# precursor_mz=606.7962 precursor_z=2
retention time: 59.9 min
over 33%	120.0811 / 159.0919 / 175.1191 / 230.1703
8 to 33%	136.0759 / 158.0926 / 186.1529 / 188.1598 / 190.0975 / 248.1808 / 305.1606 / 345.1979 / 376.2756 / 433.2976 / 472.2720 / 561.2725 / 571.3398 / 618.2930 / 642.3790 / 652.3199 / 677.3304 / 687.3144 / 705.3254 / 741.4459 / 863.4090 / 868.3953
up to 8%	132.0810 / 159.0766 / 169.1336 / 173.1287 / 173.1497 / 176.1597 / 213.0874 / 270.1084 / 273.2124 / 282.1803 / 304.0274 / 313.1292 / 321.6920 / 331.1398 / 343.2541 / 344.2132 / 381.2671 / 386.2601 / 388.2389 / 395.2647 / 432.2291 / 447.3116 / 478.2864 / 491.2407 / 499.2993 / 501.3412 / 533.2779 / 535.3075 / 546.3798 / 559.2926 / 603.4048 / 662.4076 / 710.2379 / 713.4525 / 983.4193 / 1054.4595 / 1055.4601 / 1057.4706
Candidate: (+229.16)-DSEGSWFR
Assignment confidence: 99%
Competing matches: -
Chemical formula: C51[13C]4H78N13[15N]O17; Precursor error: +0.4 ppm; Backbone bonds with an ion: 6 of 7; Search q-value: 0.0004; Organism: Mus musculus; Residues the ladder does not order: W6-F7
Ions assigned: 175.1191 is y1 +R, 652.3199 is y5, 868.3953 is y7 +SE, 345.1979 is b1 +(+229.16)-D, 432.2291 is b2 +S, 561.2725 is b3 +E, 618.2930 is b4 +G, 705.3254 is b5 +S, 158.0926 is y1-NH3, 305.1606 is y2-NH3, 491.2407 is y3-NH3, 687.3144 is b5-H2O, 533.2779 is a3, 677.3304 is a5, 313.1292 is internal-GSW-H2O, 331.1398 is internal-GSW, 120.0811 is F immonium, 159.0919 is W immonium, 230.1703 is tag ion

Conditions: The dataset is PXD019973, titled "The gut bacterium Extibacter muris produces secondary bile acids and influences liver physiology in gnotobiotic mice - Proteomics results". Sample from Mus musculus. Conditions of this sample: material: liver. Protease: trypsin. Run on Q Exactive HF.